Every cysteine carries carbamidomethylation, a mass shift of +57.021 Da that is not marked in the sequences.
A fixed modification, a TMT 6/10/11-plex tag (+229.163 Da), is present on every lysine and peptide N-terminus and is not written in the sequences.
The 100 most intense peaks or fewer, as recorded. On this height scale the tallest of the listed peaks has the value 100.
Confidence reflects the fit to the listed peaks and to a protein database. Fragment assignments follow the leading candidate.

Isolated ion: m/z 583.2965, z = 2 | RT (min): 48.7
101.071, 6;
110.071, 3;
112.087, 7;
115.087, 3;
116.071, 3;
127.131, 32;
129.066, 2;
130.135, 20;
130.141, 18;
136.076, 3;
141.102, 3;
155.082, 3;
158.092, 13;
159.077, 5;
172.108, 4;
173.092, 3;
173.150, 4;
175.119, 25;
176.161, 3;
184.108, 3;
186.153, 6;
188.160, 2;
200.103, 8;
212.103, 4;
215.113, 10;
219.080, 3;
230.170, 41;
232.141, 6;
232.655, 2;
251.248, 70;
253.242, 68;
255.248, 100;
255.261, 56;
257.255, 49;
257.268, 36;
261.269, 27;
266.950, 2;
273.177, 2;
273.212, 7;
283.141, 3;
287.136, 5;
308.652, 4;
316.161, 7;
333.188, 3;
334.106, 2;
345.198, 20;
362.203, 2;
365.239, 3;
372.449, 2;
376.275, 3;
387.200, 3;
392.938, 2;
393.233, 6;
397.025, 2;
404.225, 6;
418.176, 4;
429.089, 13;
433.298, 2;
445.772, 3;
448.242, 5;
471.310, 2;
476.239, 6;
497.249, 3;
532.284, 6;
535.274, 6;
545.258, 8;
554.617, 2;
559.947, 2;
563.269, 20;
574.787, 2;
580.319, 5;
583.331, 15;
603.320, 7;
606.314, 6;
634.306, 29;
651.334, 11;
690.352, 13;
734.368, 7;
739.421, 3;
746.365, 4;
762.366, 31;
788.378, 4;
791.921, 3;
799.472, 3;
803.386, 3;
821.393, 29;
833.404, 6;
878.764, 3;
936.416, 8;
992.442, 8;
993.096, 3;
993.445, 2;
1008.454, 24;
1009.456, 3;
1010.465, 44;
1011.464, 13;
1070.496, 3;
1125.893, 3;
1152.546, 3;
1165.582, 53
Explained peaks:
* 1165.582 = p
* 230.170 = intact tag
* 127.131 = reporter
* 762.366 = b5
* 821.393 = y8
* 634.306 = b4
* 175.119 = y1
* 345.198 = b1
* 563.269 = b3
* 130.135 = reporter
* 130.141 = reporter
* 158.092 = y1-NH3
* 690.352 = y7
* 215.113 = y2-NH3
* 545.258 = b3-H2O
* 112.087 = R-NH3 immonium
* 316.161 = y3-NH3
* 734.368 = a5
* 603.320 = y6
* 232.141 = y2
* 532.284 = y5
* 476.239 = b2
* 404.225 = y4
* 101.071 = Q immonium
* 606.314 = a4
* 535.274 = a3
* 833.404 = b6
* 448.242 = a2
* 287.136 = internal SAQ
* 418.176 = internal MSAQ
* 333.188 = y3
* 387.200 = y4-NH3
* 803.386 = y8-H2O
* 574.787 = p-NH3++
Plausible peptides:
#1 DMSAQATGR	0.99
Modified residues: only the fixed ones | Formula: C43[13C]4H81N14[15N]O17S | Calculated monoisotopic mass: 1164.5760 Da | Share of listed intensity explained: 39% | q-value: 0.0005 | Protein match: Alanine--tRNA ligase (AARS, A0A3Q2FR60) | Residues: 784-792 | Precursor neutral mass: 1164.578 Da | Stretches of unproven order: none

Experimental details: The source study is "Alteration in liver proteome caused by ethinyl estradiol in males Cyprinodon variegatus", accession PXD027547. The sample was obtained from Cyprinodon variegatus. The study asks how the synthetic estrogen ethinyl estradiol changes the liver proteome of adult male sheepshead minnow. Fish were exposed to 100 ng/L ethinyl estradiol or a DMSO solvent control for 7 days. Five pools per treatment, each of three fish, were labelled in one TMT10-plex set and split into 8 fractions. Sample details: run type: fraction series; material: liver; sex: male; TMT mix: 5 ethinyl estradiol 100 ng/L pools and 5 solvent control (DMSO) pools; time: 7 days exposure. Protein cleavage by trypsin. Which instrument? LTQ Orbitrap Elite.